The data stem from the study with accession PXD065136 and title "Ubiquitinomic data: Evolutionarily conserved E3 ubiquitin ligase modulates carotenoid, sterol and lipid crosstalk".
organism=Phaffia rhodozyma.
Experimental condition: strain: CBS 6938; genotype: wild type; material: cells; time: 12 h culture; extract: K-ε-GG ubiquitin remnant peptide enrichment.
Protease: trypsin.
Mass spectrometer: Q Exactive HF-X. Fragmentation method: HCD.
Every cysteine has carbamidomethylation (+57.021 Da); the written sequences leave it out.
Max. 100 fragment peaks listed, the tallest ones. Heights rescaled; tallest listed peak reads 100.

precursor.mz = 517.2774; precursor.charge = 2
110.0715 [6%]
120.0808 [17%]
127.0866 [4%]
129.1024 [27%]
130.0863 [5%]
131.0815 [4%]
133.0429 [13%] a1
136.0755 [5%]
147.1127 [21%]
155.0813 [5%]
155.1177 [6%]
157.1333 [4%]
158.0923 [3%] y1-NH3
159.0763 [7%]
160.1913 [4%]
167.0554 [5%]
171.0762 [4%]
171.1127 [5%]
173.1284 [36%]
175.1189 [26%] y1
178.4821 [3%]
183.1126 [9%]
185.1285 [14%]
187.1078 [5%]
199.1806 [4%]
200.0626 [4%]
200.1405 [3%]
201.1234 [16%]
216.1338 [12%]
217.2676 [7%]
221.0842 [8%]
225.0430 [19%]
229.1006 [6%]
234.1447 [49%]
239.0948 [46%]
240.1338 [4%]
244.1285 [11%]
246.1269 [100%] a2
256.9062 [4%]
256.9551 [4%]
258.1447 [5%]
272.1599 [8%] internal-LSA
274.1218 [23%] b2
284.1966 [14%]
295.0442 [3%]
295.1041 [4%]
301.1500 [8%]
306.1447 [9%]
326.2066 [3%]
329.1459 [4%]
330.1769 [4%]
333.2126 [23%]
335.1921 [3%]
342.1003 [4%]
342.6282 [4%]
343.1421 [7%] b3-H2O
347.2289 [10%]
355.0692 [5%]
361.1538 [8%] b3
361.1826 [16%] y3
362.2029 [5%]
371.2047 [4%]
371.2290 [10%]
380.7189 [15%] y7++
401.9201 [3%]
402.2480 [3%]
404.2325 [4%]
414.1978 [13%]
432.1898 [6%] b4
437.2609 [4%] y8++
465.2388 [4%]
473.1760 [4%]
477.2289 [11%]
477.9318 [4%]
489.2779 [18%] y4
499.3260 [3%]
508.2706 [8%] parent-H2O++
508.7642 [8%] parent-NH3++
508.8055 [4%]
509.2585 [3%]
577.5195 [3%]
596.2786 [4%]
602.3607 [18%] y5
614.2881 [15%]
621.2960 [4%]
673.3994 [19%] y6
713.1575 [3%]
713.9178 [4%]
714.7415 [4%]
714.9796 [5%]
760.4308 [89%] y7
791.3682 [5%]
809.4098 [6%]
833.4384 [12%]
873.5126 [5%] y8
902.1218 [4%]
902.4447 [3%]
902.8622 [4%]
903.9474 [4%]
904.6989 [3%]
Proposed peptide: CLSAIKGER
Confidence in the match: almost certain, 99%
Next best: none in contention
Mods: only the fixed ones | Elemental formula: C42H76N14O14S | Monoisotopic mass: 1032.5386 Da | Precursor error: +1.6 ppm | Matched intensity: 38% | Bonds covered: 7 of 8 | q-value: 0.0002 | Organism: Phaffia rhodozyma | Precursor neutral mass: 1032.540 Da | Residues the ladder does not order: G7-E8